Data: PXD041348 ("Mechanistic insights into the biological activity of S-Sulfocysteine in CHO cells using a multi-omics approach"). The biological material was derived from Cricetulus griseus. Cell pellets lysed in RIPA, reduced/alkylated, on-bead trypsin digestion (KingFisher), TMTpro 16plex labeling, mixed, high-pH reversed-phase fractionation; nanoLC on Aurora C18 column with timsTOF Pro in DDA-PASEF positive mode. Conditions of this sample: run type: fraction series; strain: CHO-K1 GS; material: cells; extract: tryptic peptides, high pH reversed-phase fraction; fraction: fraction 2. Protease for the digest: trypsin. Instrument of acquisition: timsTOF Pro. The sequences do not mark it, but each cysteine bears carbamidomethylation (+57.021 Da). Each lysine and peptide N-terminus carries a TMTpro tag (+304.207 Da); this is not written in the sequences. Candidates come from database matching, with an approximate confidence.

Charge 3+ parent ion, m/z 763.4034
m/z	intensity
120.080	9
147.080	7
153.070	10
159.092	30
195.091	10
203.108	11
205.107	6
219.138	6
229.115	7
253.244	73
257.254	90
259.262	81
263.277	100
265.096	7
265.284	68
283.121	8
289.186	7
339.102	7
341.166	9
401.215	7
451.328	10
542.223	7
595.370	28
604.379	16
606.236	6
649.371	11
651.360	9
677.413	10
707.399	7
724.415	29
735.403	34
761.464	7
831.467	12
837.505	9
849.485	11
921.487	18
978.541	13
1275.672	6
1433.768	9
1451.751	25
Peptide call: LACLSEETNEIESGK, 99%
Modifications: only the fixed ones
Calculated mass: 2287.1863 Da
Error: +0.9 ppm
Matched intensity: 17%
Bonds covered: 7 of 14
Residues whose order the peaks leave open: L1-C3, L4-S5, E7-E10, S13-G14
Fragment assignments: 724.415 [y4]; 595.370 [y3]; 978.541 [b6]; 831.467 [b5-H2O]; 649.371 [b3]; 849.485 [b5]; 451.328 [y1]; 837.505 [y5]; 289.186 [y3-H2O++]; 707.399 [y4-NH3]